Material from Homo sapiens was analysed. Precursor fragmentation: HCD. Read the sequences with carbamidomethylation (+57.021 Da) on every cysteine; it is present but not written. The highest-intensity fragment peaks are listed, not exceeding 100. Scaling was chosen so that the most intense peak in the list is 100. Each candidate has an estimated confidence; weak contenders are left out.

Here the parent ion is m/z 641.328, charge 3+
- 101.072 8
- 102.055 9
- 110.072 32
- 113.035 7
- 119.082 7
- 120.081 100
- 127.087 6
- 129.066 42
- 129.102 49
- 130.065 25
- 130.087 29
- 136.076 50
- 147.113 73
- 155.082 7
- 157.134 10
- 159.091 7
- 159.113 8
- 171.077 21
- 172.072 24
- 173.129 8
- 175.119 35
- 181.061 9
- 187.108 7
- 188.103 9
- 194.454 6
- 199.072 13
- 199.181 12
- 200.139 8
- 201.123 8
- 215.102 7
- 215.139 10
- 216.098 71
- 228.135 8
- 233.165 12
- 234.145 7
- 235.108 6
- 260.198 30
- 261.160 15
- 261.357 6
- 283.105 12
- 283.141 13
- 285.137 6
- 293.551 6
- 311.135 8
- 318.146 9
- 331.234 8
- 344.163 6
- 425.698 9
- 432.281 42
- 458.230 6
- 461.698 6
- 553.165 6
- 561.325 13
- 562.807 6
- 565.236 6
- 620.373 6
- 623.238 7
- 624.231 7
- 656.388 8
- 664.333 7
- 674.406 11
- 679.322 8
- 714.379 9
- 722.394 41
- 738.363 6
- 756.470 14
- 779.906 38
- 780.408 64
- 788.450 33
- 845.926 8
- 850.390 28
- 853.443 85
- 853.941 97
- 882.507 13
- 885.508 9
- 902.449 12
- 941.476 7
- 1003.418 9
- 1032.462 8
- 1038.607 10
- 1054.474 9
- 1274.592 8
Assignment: TNFDAERDALNIETAIK at M+1 - strong
Mods: none
Elemental formula: C82H133N23O30
Theoretical neutral mass: 1919.9589 Da
Share of listed intensity explained: 55%
Observed mass: 1920.962 Da (M+1 peak)
Order not fixed by the main ion series: T1-N2, A5-L10
Peak labels: {"120.08": "imm. F", "853.94": "y15++ iso1", "853.44": "y15++", "147.11": "y1", "216.10": "b2", "780.41": "y14++ iso1", "129.10": "y1-H2O", "432.28": "y4", "722.39": "y13++", "779.91": "y14++", "788.45": "y7", "260.20": "y2", "130.09": "y1-NH3", "199.07": "b2-NH3", "561.33": "y5", "674.41": "y6", "1003.42": "b9-NH3", "102.06": "imm. E", "188.10": "a2", "331.23": "y3", "200.14": "int LN-CO", "228.14": "int LN"}